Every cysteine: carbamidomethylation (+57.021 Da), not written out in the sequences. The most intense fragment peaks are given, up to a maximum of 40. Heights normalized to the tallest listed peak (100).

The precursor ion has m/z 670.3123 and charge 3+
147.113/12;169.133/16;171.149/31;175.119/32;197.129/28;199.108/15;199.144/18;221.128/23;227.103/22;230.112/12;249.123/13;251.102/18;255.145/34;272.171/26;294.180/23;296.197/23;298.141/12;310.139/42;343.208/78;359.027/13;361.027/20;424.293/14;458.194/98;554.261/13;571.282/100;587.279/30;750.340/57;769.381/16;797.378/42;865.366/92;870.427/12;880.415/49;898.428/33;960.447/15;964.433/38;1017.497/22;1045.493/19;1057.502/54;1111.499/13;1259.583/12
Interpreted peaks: {"y1 +R": 175.12, "y2 +P": 272.17, "y3 +A": 343.21, "y5 +ED": 587.28, "y6 +Y": 750.34, "y7 +D": 865.37, "y8 +V": 964.43, "y9 +F": 1111.50, "b4": 458.19, "b5 +L": 571.28, "b7 +PE": 797.38, "b8 +T": 898.43, "b9 +F": 1045.49, "b11 +VD": 1259.58, "y2-NH3": 255.15, "b5-NH3": 554.26, "b8-H2O": 880.42, "a7": 769.38, "a8": 870.43, "a9": 1017.50, "PE-CO internal": 199.11, "TF-CO internal": 221.13, "PE internal": 227.10, "TF internal": 249.12}
Rank 1: RDADLPETFVDYEDAPR (prob. 99%)
Chemical formula: C87H129N23O32
Calculated mass: 2007.9174 Da
Precursor error: -1.2 ppm
Explained intensity: 72%
Termini: one end was not made by the enzyme

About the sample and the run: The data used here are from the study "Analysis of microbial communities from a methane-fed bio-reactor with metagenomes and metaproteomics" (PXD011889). Recorded for this sample: organism: bioreactor microbial community (Methylocystis, Pseudoxanthomonas, Meiothermus); treatment: methane with selenate as electron acceptor. The sample was digested using trypsin. Instrument: Q Exactive Plus, HCD.